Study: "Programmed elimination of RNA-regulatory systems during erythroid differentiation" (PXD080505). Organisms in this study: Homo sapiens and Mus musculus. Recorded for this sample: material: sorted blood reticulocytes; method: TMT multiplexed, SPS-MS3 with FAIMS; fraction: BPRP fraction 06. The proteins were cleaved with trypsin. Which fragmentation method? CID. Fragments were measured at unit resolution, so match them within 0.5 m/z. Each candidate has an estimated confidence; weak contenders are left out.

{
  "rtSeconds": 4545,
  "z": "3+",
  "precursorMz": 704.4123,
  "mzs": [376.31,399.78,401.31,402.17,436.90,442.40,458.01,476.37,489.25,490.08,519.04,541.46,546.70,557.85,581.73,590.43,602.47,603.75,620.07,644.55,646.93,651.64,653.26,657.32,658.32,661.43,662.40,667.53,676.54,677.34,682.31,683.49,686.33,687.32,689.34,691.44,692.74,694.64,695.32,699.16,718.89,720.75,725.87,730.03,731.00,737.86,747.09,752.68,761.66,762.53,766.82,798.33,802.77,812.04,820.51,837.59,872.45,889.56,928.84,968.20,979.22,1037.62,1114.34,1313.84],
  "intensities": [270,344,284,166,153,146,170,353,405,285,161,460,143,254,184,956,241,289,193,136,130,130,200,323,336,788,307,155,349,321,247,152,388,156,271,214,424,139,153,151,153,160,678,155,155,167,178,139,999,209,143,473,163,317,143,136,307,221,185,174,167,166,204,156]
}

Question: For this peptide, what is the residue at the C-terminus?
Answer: Lysine, K.

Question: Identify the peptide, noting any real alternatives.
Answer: [+229.1629]-TSALQAALEQAHATLK[+229.1629]
Confidence in the match: very high, 99%
Next best: n/a

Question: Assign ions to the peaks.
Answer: y1 +K[+229.1629] = 376.31, y3 +TL = 590.43, y4 +A = 661.43, y5 +H = 798.33, y5^2+ = 399.78, y11^2+ = 691.44, b4 = 602.47, b7 +QAA = 872.45, b9^2+ +LE = 557.85, b11 +QA = 1313.84, b11^2+ = 657.32, b12^2+ +H = 725.87, b13^2+ +A = 761.66, y2 or b3 = 489.25, y13^2+ or b14^2+ = 812.04, y4 isotope = 662.40

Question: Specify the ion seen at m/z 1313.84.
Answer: m/z 1313.84 corresponds to b11, i.e. the first 11 residues (TSALQAALEQA), charge 1+.

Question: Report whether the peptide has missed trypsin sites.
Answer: None were missed.

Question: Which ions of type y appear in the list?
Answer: y1, y3, y4, y5 and y11.

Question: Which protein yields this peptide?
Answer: Centrosome-associated protein CEP250 (Cep250, Q60952, Mus musculus), residues 1832 to 1847.